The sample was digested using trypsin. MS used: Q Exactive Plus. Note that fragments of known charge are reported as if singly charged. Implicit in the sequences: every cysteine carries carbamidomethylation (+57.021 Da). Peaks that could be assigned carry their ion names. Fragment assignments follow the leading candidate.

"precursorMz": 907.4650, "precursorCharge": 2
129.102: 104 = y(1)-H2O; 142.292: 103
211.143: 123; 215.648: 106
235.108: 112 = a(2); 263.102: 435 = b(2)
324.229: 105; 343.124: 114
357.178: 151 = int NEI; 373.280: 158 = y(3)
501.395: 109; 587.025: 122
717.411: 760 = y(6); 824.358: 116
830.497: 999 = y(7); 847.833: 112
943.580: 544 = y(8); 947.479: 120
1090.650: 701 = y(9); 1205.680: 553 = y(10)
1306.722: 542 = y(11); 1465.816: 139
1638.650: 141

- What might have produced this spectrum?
  FDSGTTDFLLTNEILK
P(correct): 0.99